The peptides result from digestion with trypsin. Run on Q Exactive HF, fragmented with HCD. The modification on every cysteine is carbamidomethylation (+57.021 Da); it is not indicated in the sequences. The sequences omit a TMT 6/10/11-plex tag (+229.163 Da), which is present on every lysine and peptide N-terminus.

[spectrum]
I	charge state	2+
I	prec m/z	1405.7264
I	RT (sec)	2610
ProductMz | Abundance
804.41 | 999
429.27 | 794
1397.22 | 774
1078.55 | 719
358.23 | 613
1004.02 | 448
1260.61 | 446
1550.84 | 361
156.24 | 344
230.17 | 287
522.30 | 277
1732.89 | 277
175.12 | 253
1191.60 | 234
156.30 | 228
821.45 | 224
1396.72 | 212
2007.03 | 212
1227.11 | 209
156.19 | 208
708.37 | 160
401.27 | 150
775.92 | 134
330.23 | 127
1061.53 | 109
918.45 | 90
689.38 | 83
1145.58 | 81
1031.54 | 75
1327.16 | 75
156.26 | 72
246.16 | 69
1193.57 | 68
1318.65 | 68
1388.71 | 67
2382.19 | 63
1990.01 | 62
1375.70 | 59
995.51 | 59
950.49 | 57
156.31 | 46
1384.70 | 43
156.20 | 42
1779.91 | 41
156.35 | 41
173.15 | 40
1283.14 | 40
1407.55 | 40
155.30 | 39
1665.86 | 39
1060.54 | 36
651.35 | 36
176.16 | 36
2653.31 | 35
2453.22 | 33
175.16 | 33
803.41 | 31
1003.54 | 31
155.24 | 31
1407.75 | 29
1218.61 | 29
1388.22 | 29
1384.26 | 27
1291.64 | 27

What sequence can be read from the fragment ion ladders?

From precursor m/z 1405.7264 and charge 2+, the neutral mass comes to 2809.438 Da.

y series, read from the C-terminus, starting from water plus a proton (19.018):
y1 175.12: +156.10 = R
y2 246.16: +71.04 = A
y4 522.30: +276.14 = tentatively L/I + Y, order unknown
y5 651.35: +129.05 = E
y6 708.37: +57.02 = G
y7 821.45: +113.08 = L/I
y8 950.49: +129.04 = E
y9 1078.55: +128.06 = Q
y10 1193.57: +115.02 = D
y11 1550.84: +357.27 = K(+229.16)
y12 1665.86: +115.02 = D
y13 1779.91: +114.05 = N
y15 2007.03: +227.12 = tentatively A + R, or L/I + N, or Q + V, order unknown
y 2382.19: +375.16 = a gap, not read here
y 2453.22: +71.03 = A
Subtract the last y ion from the whole peptide (MH+): 357.23 = Q with the terminal +229.16

Start at 1.007 (a proton) and follow the b series from the N-terminus:
b1 358.23: +357.22 = Q with the terminal +229.16
b2 429.27: +71.04 = A
b4 689.38: +260.11 = tentatively L/I + M(+15.99), or P + Y, order unknown
b5 804.41: +115.03 = D
b6 918.45: +114.04 = N
b7 1031.54: +113.09 = L/I
b8 1145.58: +114.04 = N
b9 1260.61: +115.03 = D
b11 1732.89: +472.28 = tentatively D + K(+229.16), order unknown

That gives QA[260.11]DNLNDKDQELGE[276.14]AR; these steps do not settle the rest. Mass does not tell L from I, so L stands for either.

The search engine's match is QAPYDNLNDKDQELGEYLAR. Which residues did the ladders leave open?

260.11 Da is PY, whose residues add up to 260.116.
276.14 Da is YL, whose residues add up to 276.147.
The whole peptide comes to 2809.429 Da, against 2809.438 measured.

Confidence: very high, 99%
Peak identities: 175.12 is y1, 230.17 is intact tag, 246.16 is y2, 330.23 is a1, 358.23 is b1, 401.27 is a2, 429.27 is b2, 522.30 is y4, 651.35 is y5, 689.38 is b4, 708.37 is y6, 775.92 is y11++, 804.41 is b5, 821.45 is y7, 918.45 is b6, 950.49 is y8, 995.51 is b13++, 1003.54 is a7, 1004.02 is y15++, 1031.54 is b7, 1060.54 is y9-H2O, 1061.53 is y16++, 1078.55 is y9, 1145.58 is b8, 1191.60 is y18++, 1193.57 is y10, 1218.61 is y19-NH3++, 1227.11 is y19++, 1260.61 is b9, 1283.14 is b18++, 1396.72 is prec-H2O++, 1397.22 is prec-NH3++, 1550.84 is y11, 1665.86 is y12, 1732.89 is b11, 1779.91 is y13, 2007.03 is y15, 2382.19 is y18, 2453.22 is y19